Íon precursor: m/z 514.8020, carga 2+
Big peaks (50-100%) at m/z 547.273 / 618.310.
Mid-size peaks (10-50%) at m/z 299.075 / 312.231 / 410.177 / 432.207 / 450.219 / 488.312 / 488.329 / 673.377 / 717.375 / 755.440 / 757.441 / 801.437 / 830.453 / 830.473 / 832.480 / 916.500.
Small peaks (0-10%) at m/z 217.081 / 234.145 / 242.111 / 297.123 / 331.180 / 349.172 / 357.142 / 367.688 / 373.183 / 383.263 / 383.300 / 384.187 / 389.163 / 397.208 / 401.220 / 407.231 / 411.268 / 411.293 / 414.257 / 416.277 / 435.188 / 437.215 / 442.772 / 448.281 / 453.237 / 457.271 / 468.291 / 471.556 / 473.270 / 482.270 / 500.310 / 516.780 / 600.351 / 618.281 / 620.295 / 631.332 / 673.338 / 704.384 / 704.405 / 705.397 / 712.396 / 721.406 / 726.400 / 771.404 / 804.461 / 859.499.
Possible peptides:
1. VVIVAPTDSK (firm, 99%)
Mods: none; Chemical formula: C46H81N11O15; Theoretical neutral mass: 1027.5914 Da; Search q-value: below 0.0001; Species: Caulobacter vibrioides; Neutral mass: 1027.589 Da
Ions assigned: 547.273 y5; 618.310 y6; 717.375 y7; 312.231 b3; 830.453 y8; 432.207 y4-H2O; 450.219 y4; 349.172 y3; 383.300 a4; 383.263 internal VIVA; 411.293 b4; 234.145 y2

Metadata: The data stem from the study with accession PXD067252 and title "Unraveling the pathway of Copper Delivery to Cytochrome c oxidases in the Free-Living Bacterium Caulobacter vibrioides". In terms of species, the sample is from Caulobacter vibrioides NA1000. Sample details: strain: NA1000; material: whole cells. Digestion protease: trypsin. MS used: timsTOF Pro.